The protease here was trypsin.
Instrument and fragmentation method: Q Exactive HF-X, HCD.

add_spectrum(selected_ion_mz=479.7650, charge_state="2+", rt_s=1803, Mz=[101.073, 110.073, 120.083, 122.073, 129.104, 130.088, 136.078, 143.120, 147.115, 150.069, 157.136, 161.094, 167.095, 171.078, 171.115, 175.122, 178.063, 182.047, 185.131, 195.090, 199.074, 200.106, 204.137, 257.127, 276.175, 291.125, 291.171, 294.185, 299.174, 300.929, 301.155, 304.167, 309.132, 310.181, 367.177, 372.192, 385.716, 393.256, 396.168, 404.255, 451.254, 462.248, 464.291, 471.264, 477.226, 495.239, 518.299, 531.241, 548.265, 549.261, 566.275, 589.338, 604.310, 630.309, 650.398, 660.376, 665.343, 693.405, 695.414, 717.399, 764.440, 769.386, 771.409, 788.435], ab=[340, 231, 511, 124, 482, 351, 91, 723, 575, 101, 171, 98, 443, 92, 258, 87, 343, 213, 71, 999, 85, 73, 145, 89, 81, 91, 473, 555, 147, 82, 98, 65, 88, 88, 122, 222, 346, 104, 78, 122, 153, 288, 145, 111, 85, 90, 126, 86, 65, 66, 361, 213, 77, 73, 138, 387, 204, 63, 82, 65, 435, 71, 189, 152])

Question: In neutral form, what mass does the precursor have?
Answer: Multiplying (m/z − 1.00728) by 2 gives a neutral mass of 957.515 Da.

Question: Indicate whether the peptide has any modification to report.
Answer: No reportable modification.

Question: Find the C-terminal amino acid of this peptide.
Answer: Lysine, K.

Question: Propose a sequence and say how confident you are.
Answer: GHNSVAVFK (confident, 99%)

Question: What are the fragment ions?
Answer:
Imm-H 110.073
Imm-F 120.083
y(1)-H2O 129.104
y(1)-NH3 130.088
int VA-CO 143.120
y(1) 147.115
a(2) 167.095
int VA 171.115
b(2) 195.090
y(2)-H2O 276.175
b(3)-H2O 291.125
y(2) 294.185
int NSV 301.155
b(3) 309.132
int NSVA 372.192
y(3) 393.256
b(4) 396.168
y(8) 2+ 451.254
y(4) 464.291
b(5)-H2O 477.226
b(5) 495.239
b(6)-H2O 548.265
b(6) 566.275
y(6) 650.398
b(7) 665.343
y(7) 764.440

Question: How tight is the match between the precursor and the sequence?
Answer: We calculate m/z 479.7589, so the error is +12.7 ppm.

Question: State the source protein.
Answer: Lactonase family protein (KII88_00795, A0AB35FXC4, Leuconostoc gelidum), residues 261 to 269; the same sequence is also encoded elsewhere (other genes: 1).